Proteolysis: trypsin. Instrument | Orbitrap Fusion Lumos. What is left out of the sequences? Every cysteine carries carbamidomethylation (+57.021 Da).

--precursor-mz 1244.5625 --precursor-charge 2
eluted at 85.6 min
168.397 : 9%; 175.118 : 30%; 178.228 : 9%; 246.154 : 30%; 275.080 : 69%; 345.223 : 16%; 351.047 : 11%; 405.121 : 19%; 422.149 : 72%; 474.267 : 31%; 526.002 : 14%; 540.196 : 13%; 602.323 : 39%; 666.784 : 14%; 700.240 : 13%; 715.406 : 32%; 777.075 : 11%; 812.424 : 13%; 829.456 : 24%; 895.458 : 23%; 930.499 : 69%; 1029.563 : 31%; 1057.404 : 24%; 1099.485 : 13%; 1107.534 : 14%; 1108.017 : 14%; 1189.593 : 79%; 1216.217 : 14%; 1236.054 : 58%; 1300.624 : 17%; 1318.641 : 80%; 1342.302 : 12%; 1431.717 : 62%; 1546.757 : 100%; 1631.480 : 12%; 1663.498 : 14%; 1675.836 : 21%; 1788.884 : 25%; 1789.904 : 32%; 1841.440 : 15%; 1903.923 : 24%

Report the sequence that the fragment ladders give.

Given a precursor m/z of 1244.5625 and a charge of 2+, the neutral mass equals 2487.110 Da.

y series, C-terminal residue first, counted from water plus a proton (19.018):
y1 175.118: +156.100 = R
y2 246.154: +71.036 = A
y3 345.223: +99.069 = V
y4 474.267: +129.044 = E
y5 602.323: +128.056 = Q
y6 715.406: +113.083 = L/I
y7 829.456: +114.050 = N
y8 930.499: +101.043 = T
y9 1029.563: +99.064 = V
y10 1189.593: +160.030 = C(+57.02)
y11 1318.641: +129.048 = E
y12 1431.717: +113.076 = L/I
y13 1546.757: +115.040 = D
y15 1788.884: +242.127 = a gap that could be E + L/I, or K + N
y16 1903.923: +115.039 = D
From the final y ion to the full peptide (MH+): 584.19 = a gap (residues unknown)

b series (read from the N-terminus; start 1.007, a proton):
b2 275.080: +274.073 = a gap that could be C(+57.02) + N
b3 422.149: +147.069 = F
b5 700.240: +278.091 = a gap that could be D + Y, or F + M, or M + M(+15.99)
b 1057.404: +357.164 = a gap (residues unknown)

From b 422.149, y 1903.923 and the neutral mass: 163.05 = Y

What the steps support is <gap 274.073>FYD<gap 242.127>DLECVTNLQEVAR; they leave the rest open. Read L as L or I.

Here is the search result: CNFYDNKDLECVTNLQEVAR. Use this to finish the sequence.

274.073: C[Carbamidomethyl]N, 274.074 by calculation
242.127: NK, 242.138 by calculation
The peptide's calculated mass is 2487.116 Da.

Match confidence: firm, 99%
Fragment assignments: y1 175.118 | y2 246.154 | b2 275.080 | y3 345.223 | b3-NH3 405.121 | b3 422.149 | y4 474.267 | y5 602.323 | b5 700.240 | y6 715.406 | y7-NH3 812.424 | y7 829.456 | y8 930.499 | y9 1029.563 | b8 1057.404 | y18 2+ 1107.534 | y10 1189.593 | p-NH3 2+ 1236.054 | y11-H2O 1300.624 | y11 1318.641 | y12 1431.717 | y13 1546.757 | y15 1788.884 | y16 1903.923